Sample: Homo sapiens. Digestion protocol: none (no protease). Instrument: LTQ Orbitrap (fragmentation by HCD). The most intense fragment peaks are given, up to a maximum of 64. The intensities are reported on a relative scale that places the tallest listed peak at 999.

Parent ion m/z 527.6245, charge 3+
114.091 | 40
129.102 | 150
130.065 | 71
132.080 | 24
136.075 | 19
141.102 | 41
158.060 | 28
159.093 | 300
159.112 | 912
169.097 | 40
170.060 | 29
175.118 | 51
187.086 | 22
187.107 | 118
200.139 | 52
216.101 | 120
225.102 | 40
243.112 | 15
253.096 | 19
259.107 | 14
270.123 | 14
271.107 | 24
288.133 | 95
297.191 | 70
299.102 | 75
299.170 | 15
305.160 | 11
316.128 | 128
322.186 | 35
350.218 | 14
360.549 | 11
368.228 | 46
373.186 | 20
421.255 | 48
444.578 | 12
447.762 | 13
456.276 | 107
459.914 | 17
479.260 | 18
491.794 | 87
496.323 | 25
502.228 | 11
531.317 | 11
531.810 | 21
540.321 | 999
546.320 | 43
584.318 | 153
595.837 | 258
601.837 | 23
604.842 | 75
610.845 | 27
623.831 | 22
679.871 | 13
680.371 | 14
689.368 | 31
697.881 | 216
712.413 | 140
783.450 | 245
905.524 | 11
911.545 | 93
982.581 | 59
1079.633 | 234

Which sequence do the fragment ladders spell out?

The precursor's neutral mass is 1579.852 Da, given m/z 527.6245 and charge 3+.

y series read C-terminus first; origin at water plus a proton (19.018):
y1 175.118: +156.100 = R
y2 322.186: +147.068 = F
y3 421.255: +99.069 = V
y4 584.318: +163.063 = Y
y5 712.413: +128.095 = K
y6 783.450: +71.037 = A
y7 911.545: +128.095 = K
y8 982.581: +71.036 = A
y9 1079.633: +97.052 = P
MH+ minus the last y ion: 501.23 = a stretch that the mass alone does not identify

b fragments, read from the N-terminus, starting with one proton (1.007):
b2 187.107: +186.100 = possibly S + V (order not shown)
b3 373.186: +186.079 = W
b4 502.228: +129.042 = E

These steps get as far as (186.100 Da)WEPAKAKYVFR, leaving the gaps open.

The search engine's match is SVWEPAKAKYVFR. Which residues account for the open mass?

186.100 Da is SV, whose residues add up to 186.100.
Peptide mass: 1579.851 Da (calculated).

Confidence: 0.99
Peak labels: 136.08 (immonium Y); 159.09 (immonium W); 159.11 (a_2); 169.10 (b_2-H2O); 175.12 (y_1); 187.11 (b_2); 200.14 (internal AK); 288.13 (internal WE-CO); 297.19 (internal PAK); 305.16 (y_2-NH3); 316.13 (internal WE); 322.19 (y_2); 368.23 (internal PAKA); 373.19 (b_3); 421.26 (y_3); 447.76 (y_7-NH3++); 456.28 (y_7++); 491.79 (y_8++); 496.32 (internal PAKAK); 502.23 (b_4); 531.81 (y_9-NH3++); 540.32 (y_9++); 584.32 (y_4); 595.84 (y_10-H2O++); 604.84 (y_10++); 689.37 (y_11-NH3++); 697.88 (y_11++); 712.41 (y_5); 783.45 (y_6); 911.55 (y_7); 982.58 (y_8); 1079.63 (y_9)